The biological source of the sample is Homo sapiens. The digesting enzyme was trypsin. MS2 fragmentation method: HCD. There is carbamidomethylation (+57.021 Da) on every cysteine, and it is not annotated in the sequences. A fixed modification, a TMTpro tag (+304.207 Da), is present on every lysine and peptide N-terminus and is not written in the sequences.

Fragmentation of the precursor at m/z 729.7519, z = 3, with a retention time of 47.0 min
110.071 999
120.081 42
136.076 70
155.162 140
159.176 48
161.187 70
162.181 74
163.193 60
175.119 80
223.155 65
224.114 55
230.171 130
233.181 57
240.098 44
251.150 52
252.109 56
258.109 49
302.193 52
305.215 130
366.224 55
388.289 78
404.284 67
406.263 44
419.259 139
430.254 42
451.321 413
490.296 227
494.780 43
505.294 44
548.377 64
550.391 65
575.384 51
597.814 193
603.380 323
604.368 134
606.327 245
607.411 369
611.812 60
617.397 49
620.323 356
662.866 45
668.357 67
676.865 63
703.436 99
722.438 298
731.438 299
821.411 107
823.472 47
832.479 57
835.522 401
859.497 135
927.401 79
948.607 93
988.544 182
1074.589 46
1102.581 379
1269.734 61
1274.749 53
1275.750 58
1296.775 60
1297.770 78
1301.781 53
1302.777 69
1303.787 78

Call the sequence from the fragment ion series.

With a charge of 3+, the precursor at m/z 729.7519 amounts to 2186.234 Da as a neutral molecule.

Starting from water plus a proton (19.018), the y series reads from the C-terminus:
y1 451.321: +432.303 = K(+304.21)
y2 550.391: +99.070 = V
y3 607.411: +57.020 = G
y4 722.438: +115.027 = D
y5 835.522: +113.084 = L/I
y6 948.607: +113.085 = L/I
Last y ion to whole peptide (MH+): 1238.63 = a gap of unknown composition

Starting from a proton (1.007), the b series reads from the N-terminus:
b1 419.259: +418.252 = N with the terminal +304.21
b2 490.296: +71.037 = A
b3 603.380: +113.084 = L/I
b4 731.438: +128.058 = Q
b5 859.497: +128.059 = Q
b6 988.544: +129.047 = E
b7 1102.581: +114.037 = N

Across the two ladders, b 1102.581 to the complement of y 948.607: 137.06 = H

The matching sequence is NALQQENHIIDGVK, which has a calculated mass of 2186.230 Da. The mass differences alone cannot distinguish L from I.

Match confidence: 0.99
Assignments: 110.071 imm(H), 223.155 int HI-CO, 224.114 int NH-CO, 240.098 int QE-H2O, 251.150 int HI, 252.109 int NH, 258.109 int QE, 305.215 whole tag, 419.259 b1, 451.321 y1, 490.296 b2, 550.391 y2, 575.384 a3, 603.380 b3, 607.411 y3, 611.812 b8-NH3^2, 620.323 b8^2, 668.357 b9-NH3^2, 676.865 b9^2, 722.438 y4, 731.438 b4, 835.522 y5, 859.497 b5, 948.607 y6, 988.544 b6, 1074.589 a7, 1102.581 b7